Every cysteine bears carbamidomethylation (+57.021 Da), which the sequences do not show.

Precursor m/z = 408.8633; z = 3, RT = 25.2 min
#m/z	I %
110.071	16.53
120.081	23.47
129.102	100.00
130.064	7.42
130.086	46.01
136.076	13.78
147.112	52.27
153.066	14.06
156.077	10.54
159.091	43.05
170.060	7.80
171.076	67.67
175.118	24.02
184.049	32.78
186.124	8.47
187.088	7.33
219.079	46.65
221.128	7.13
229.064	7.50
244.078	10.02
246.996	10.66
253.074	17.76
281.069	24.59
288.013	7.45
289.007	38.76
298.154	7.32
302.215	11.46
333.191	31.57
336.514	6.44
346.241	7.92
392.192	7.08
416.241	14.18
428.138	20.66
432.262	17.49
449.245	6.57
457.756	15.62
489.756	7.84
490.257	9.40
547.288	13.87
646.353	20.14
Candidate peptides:
- DMM[Oxidation]GKVDVWK	95%
Modified residues: oxidation on M3
Chemical formula: C53H85N13O16S2
Precursor mass error: +0.2 ppm
Cleavages seen: 7 of 9
Taxon: Homo sapiens
Measured neutral mass: 1223.568 Da
Order not fixed by the main ion series: D1-M2, G4-K5
Fragment assignments: y1+ at 147.112, y2+ at 333.191, y3+ at 432.262, y4+ at 547.288, y5+ at 646.353, y7++ at 416.241, y8++ at 489.756, y1-H2O+ at 129.102, y1-NH3+ at 130.086, y8-CH4SO++ at 457.756, b2-H2O+ at 229.064, a2+ at 219.079, immonium W at 159.091, y8++ isotope at 490.257

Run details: Sample: Homo sapiens. Recorded for this sample: material: urine; clinical group: healthy; extract: protein fraction (ultrafiltration retentate, digested); fraction: fraction 6; method: LC-MS/MS, Q Exactive. Fragmentation was done with HCD.